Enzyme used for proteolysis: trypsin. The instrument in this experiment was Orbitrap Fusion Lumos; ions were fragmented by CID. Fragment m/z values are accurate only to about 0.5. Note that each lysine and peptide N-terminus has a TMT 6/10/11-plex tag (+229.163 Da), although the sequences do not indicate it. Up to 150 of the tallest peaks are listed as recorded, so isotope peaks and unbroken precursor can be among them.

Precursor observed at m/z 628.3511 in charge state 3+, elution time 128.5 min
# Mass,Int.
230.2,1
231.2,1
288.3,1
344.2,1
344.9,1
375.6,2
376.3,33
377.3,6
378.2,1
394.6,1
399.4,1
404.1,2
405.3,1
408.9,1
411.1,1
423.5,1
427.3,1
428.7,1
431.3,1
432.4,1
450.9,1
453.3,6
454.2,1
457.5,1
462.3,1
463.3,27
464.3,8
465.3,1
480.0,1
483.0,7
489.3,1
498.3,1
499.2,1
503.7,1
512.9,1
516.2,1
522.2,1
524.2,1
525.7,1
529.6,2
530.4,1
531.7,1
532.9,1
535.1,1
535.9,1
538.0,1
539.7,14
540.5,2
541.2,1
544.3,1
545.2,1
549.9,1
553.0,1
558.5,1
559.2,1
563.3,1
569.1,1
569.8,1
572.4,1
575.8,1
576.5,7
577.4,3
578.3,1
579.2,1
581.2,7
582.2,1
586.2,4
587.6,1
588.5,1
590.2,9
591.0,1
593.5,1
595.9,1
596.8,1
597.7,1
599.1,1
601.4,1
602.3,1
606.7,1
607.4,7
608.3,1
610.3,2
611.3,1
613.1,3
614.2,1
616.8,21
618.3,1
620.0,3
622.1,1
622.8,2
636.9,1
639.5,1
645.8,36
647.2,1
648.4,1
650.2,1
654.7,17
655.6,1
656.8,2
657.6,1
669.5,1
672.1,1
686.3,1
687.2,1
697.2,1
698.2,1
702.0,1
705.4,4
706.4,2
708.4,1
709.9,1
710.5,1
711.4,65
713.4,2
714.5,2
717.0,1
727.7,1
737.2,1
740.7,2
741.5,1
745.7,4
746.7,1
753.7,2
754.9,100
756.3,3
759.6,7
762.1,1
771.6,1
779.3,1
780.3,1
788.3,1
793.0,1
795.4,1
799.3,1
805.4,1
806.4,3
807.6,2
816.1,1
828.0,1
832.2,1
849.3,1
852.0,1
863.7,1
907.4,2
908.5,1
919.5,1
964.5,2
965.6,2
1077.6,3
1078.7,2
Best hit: MAFAEQGITELSK
Match probability: 0.90
Modified residues: only the fixed ones; Elemental formula: C78[13C]8H141N17[15N]2O25S; Error: +2.1 ppm; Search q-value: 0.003; Neutral mass: 1882.031 Da; Residues the ladder does not order: M1-G7
Annotated peaks: 376.3 is y1+ | 463.3 is y2+ | 576.5 is y3+ | 705.4 is y4+ | 806.4 is y5+ | 964.5 is b7+ | 483.0 is b7++ | 1077.6 is b8+ | 539.7 is b8++ | 590.2 is b9++ | 654.7 is b10++ | 711.4 is b11++ | 754.9 is b12++ | 645.8 is b10-H2O++ or b10-NH3++ | 377.3 is y1+ isotope | 464.3 is y2+ isotope | 577.4 is y3+ isotope | 706.4 is y4+ isotope | 807.6 is y5+ isotope